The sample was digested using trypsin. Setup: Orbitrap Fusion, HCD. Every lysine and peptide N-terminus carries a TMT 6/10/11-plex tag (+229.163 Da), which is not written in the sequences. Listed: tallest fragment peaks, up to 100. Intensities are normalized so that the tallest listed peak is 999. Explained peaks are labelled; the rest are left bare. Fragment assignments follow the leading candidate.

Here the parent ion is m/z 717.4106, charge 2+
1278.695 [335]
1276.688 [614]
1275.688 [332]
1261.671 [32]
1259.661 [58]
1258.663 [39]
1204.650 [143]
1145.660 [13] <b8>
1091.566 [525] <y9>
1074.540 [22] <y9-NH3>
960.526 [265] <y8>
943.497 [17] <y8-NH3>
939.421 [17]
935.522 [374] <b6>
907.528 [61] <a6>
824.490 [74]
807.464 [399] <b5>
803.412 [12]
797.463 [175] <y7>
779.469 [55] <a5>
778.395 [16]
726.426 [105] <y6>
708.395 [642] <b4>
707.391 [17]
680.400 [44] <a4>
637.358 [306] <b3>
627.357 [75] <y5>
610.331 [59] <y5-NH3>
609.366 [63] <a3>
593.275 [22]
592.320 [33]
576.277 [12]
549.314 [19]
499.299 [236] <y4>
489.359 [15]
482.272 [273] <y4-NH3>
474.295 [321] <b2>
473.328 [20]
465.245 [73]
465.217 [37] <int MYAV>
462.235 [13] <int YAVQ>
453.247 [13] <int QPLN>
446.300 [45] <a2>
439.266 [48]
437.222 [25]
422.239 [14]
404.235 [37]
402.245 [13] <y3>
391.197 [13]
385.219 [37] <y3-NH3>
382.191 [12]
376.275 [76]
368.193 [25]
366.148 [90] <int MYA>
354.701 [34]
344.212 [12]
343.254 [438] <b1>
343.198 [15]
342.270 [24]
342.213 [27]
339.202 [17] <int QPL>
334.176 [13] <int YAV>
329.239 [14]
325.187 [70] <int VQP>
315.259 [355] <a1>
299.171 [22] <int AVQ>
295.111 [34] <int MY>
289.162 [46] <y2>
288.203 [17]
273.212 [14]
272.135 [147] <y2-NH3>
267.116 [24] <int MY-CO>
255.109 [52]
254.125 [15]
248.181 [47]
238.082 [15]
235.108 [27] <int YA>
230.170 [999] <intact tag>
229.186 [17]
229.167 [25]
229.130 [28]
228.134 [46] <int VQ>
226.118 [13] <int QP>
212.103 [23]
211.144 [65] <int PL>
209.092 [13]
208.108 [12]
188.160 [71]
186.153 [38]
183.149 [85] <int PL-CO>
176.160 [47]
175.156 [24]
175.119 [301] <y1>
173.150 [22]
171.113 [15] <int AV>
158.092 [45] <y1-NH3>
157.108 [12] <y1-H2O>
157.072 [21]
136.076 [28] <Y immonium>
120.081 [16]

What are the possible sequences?
IMYAVQPLNR
Probability correct: 0.99
Other possibilities: none

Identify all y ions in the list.
y1, y2, y3, y4, y5, y6, y7, y8 and y9.